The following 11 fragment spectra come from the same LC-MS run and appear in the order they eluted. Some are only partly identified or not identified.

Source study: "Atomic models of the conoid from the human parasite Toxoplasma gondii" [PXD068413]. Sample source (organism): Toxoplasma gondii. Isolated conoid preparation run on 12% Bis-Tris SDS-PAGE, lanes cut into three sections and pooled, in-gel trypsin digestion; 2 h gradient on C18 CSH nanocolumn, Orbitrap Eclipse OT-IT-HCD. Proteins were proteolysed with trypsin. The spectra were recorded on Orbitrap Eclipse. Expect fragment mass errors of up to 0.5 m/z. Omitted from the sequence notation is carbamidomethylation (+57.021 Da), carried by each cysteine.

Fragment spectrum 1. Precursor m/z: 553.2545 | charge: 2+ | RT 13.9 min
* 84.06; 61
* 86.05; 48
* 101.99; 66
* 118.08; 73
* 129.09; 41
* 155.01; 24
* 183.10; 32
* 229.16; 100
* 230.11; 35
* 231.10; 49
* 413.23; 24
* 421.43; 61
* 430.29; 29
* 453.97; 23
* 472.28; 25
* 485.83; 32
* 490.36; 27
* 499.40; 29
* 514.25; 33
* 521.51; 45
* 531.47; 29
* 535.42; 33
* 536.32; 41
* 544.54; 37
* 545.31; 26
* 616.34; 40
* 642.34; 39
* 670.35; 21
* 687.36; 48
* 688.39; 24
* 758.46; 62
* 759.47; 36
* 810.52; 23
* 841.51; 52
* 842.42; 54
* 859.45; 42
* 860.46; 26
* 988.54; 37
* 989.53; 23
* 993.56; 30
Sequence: KEDNEAATEV
Assignment confidence: 90%
Ions assigned: {"118.08": "y1 +V", "490.36": "y5", "616.34": "b5", "687.36": "b6 +A", "758.46": "b7 +A", "859.45": "b8 +T", "430.29": "b8^2+", "988.54": "b9 +E", "472.28": "y5-18", "670.35": "b6-17", "842.42": "b8-17", "544.54": "parent-18^2+", "688.39": "b6 iso1", "759.47": "b7 iso1", "860.46": "b8 iso1", "989.53": "b9 iso1"}

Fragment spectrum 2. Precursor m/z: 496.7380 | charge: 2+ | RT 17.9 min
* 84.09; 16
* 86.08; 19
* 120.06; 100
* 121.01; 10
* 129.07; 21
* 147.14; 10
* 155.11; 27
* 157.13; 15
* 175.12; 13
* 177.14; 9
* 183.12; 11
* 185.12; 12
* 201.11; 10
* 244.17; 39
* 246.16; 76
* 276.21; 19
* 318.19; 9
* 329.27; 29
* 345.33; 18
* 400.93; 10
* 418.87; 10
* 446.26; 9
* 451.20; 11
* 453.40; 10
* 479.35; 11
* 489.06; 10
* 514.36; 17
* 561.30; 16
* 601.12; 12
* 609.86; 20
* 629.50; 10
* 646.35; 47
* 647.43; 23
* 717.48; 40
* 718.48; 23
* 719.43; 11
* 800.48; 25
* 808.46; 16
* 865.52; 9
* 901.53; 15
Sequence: AGFAGEDTPK
Assignment confidence: 90%
Ions assigned: {"147.14": "y1 +K", "244.17": "y2 +P", "345.33": "y3 +T", "646.35": "y6 +GED", "717.48": "y7 +A", "129.07": "b2 +AG", "276.21": "b3 +F", "329.27": "b4-18", "120.06": "Imm-F", "647.43": "y6 iso1", "718.48": "y7 iso1"}

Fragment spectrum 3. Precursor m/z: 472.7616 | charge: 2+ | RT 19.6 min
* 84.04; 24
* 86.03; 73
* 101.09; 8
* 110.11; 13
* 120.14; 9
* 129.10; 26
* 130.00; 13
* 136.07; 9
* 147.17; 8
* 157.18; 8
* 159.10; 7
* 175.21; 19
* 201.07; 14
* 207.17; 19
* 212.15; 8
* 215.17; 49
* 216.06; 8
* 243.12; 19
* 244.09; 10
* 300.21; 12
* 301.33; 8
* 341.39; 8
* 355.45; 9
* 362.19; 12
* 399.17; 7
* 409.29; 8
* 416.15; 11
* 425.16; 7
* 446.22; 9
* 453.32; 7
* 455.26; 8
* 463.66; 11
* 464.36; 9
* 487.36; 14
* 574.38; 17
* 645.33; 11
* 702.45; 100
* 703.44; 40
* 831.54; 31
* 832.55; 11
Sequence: LEGASALQR
Assignment confidence: 98%
Ions assigned: {"175.21": "y1 +R", "487.36": "y4 +ALQ", "574.38": "y5 +S", "645.33": "y6 +A", "702.45": "y7 +G", "831.54": "y8 +E", "243.12": "b2 +LE", "300.21": "b3 +G", "157.18": "y1-18", "399.17": "y3-17", "215.17": "a2", "463.66": "parent-18^2+", "703.44": "y7 iso1", "832.55": "y8 iso1"}

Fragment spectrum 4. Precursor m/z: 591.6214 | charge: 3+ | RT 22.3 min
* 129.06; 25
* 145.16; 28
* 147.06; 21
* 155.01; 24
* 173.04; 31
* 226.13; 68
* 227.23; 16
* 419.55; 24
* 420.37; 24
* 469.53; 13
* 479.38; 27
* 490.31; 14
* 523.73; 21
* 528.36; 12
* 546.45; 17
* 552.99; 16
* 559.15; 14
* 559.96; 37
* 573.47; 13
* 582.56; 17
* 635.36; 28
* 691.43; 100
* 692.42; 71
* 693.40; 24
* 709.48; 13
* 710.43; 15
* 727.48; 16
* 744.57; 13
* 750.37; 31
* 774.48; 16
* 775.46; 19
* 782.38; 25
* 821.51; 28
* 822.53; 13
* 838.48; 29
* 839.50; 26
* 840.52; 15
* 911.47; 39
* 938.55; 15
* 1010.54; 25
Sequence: no peptide assigned

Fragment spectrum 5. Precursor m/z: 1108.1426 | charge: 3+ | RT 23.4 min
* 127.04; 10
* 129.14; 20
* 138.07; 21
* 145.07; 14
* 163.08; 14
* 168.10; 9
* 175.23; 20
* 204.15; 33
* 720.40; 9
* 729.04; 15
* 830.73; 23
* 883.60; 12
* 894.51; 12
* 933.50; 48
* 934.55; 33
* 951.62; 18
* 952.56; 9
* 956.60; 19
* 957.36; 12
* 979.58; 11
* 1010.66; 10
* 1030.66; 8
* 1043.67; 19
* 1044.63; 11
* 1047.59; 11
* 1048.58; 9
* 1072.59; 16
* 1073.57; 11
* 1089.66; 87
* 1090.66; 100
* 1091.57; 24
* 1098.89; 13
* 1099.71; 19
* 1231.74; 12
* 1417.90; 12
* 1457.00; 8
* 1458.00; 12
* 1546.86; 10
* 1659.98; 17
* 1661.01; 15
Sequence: none found

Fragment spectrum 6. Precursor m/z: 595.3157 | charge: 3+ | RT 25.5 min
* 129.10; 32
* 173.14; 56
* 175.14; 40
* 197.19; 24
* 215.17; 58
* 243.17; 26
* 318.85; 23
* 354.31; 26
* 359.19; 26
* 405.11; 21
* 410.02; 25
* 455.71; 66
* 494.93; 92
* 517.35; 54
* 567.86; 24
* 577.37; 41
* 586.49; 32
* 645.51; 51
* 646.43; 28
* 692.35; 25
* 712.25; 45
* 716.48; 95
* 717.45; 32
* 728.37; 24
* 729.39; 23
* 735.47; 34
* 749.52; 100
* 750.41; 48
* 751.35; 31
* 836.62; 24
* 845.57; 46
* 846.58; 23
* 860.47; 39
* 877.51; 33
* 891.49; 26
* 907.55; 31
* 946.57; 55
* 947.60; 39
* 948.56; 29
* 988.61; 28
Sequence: TPLRAPVTAQGDTAETR
Assignment confidence: 98%
Ions assigned: {"175.14": "y1 +R", "577.37": "y5", "692.35": "y6 +D", "749.52": "y7 +G", "877.51": "y8 +Q", "318.85": "b6^2+", "735.47": "b7 +V", "836.62": "b8 +T", "907.55": "b9 +A", "410.02": "b8-18^2+", "750.41": "y7 iso1"}

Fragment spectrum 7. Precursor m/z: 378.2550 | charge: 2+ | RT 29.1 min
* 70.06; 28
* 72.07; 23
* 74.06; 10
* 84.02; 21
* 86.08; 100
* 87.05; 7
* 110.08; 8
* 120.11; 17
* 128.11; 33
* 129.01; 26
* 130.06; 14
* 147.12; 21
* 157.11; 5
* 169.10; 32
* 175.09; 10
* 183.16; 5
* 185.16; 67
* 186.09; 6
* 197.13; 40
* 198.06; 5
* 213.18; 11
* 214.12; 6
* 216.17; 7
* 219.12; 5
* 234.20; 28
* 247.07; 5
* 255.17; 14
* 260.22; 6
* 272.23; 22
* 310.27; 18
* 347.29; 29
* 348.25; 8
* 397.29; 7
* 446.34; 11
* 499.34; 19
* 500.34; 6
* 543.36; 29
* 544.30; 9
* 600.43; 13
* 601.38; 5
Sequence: IVPVLSK
Assignment confidence: 85%
Runners-up: none of these, 15%
Ions assigned: {"147.12": "y1 +K", "234.20": "y2 +S", "347.29": "y3 +L", "446.34": "y4 +V", "543.36": "y5 +P", "272.23": "y5^2+", "213.18": "b2 +IV", "310.27": "b3 +P", "216.17": "y2-18", "185.16": "a2", "70.06": "Imm-P", "72.07": "Imm-V", "544.30": "y5 iso1"}

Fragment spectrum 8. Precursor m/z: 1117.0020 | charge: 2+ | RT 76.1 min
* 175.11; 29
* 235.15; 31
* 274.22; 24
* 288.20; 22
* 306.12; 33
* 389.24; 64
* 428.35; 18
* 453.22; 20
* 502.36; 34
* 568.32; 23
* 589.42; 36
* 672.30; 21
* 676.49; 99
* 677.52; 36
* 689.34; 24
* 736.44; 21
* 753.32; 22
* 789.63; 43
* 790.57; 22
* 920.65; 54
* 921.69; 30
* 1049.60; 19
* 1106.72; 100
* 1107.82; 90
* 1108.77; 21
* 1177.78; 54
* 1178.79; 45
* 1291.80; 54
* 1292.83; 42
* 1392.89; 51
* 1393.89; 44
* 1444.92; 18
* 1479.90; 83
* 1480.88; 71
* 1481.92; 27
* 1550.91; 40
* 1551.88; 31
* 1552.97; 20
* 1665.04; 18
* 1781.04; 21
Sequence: not identified

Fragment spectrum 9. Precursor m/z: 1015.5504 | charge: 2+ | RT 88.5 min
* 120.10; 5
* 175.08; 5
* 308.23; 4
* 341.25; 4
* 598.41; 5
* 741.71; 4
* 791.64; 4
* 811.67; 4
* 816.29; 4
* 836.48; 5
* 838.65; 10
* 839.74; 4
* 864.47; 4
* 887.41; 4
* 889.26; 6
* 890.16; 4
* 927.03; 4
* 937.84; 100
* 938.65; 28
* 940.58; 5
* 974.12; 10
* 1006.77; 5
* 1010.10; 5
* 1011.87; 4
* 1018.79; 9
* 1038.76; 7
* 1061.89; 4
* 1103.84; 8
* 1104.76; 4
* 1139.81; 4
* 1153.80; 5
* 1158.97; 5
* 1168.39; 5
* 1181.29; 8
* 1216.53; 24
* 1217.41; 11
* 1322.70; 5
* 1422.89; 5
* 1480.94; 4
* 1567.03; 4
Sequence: GVPPLSGPGDDSLPPLLVGSR
Assignment confidence: 90%
Ions assigned: {"741.71": "y7", "838.65": "y8 +P", "1038.76": "y10 +SL", "1153.80": "y11 +D", "1422.89": "y14 +PGD", "1567.03": "y16 +SG", "889.26": "y18^2+ +PL", "937.84": "y19^2+ +P", "1006.77": "parent-18^2+", "839.74": "y8 iso1"}

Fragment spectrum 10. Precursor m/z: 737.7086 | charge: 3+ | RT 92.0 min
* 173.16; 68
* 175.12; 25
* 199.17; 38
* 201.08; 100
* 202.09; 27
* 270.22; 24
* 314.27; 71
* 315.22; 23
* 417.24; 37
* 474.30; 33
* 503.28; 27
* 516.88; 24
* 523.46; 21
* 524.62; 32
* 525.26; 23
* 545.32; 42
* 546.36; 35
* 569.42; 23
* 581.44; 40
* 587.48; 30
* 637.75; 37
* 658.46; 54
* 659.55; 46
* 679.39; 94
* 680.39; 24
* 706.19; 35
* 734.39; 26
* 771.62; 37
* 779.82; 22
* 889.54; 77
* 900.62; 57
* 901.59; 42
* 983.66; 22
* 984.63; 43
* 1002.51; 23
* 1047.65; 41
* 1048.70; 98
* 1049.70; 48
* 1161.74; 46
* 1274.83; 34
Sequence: no peptide assigned

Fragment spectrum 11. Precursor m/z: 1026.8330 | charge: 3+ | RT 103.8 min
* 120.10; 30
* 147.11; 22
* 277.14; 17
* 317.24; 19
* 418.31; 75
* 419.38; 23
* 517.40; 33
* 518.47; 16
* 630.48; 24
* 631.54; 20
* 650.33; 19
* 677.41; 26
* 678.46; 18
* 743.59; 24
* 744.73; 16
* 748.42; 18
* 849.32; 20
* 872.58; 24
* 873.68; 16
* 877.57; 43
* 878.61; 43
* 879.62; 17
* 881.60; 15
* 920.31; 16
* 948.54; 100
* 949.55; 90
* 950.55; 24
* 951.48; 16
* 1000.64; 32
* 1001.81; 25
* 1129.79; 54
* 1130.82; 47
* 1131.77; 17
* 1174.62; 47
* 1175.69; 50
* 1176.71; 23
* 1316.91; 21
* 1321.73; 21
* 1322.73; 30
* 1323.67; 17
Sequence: unidentified